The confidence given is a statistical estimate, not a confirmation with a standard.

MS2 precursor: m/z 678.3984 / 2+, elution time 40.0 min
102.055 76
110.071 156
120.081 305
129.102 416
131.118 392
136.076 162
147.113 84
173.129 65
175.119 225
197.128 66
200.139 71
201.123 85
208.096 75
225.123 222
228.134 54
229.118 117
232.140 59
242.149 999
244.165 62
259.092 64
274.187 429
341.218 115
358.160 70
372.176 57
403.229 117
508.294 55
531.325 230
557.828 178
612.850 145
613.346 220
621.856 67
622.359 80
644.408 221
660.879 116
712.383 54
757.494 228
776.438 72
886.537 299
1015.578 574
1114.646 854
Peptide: LQVEELLKEVR (99%)
Formula: C60H106N16O19; Mass error: +0.2 ppm; Intensity explained: 74%; Bond coverage: 10 of 10; Organism: Homo sapiens; Observed mass: 1354.782 Da; Stretches of unproven order: none
Peak identities: 242.15 b2; 1114.65 y9; 1015.58 y8; 274.19 y2; 886.54 y7; 531.33 y4; 757.49 y6; 175.12 y1; 225.12 b2-NH3; 644.41 y5; 613.35 y10-NH3++; 557.83 y9++; 612.85 y10-H2O++; 229.12 VE internal; 403.23 y3; 341.22 b3; 201.12 VE-CO internal; 622.36 y10++ M+1; 102.06 Imm-E; 200.14 QV-CO internal; 358.16 VEE internal; 621.86 y10++; 259.09 EE internal; 372.18 EEL internal; 508.29 y8++; 228.13 QV internal; 712.38 b6

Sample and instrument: The biological source of the sample is Homo sapiens. Sample conditions: treatment: untreated. Proteins were digested with trypsin. Data were collected with HCD fragmentation on Orbitrap Exploris 240.